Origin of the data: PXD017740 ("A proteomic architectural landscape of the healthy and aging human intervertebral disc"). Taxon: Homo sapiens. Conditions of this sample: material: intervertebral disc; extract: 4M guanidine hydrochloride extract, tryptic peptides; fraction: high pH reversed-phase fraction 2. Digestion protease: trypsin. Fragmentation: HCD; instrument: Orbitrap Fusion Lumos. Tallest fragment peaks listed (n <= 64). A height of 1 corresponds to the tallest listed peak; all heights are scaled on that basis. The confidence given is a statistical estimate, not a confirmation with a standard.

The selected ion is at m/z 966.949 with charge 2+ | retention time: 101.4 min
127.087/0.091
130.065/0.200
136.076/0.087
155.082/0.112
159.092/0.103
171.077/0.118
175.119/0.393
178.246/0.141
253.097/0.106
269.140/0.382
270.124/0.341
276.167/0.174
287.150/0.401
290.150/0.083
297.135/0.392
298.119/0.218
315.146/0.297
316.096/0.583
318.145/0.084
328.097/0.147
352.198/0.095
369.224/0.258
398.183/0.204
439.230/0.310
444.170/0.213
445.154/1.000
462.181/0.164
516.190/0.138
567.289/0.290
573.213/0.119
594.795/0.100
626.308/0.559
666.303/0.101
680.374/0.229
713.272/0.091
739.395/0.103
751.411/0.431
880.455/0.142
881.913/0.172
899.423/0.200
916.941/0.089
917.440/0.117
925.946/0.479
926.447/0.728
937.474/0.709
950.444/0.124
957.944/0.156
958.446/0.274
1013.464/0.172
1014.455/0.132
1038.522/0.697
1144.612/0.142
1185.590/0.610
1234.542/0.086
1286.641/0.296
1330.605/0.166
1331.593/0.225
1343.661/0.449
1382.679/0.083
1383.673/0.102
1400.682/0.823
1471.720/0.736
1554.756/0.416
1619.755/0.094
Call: QWM(+15.99)AGGTFTGEALQYTR [0.99]
Modified residues: oxidation on M3; Theoretical neutral mass: 1931.8836 Da; Backbone bonds with an ion: 15 of 16; From protein: Collagen alpha-1(VI) chain (COL6A1, P12109); Location: 695-711; Taxon: Homo sapiens; Neutral mass: 1931.883 Da; Cleavage: one end was not made by the enzyme; Residues whose order the peaks leave open: Q1-W2
Fragment matches: immonium Y (136.076), immonium W (159.092), y1 (175.119), y2 (276.167), a2 (287.150), b2-H2O (297.135), b2-NH3 (298.119), b2 (315.146), b3-CH4SO (398.183), y3 (439.230), b3-H2O (444.170), b3-NH3 (445.154), b3 (462.181), b4-NH3 (516.190), y4 (567.289), b5-NH3 (573.213), y5 (680.374), y6 (751.411), y7 (880.455), y8 (937.474), parent-H2O 2+ (957.944), parent-H2O 2+ iso1 (958.446), y9 (1038.522), y10 (1185.590), y11 (1286.641), y12 (1343.661), y13-H2O (1382.679), y13-H2O iso1 (1383.673), y13 (1400.682), y14 (1471.720), y15-CH4SO (1554.756)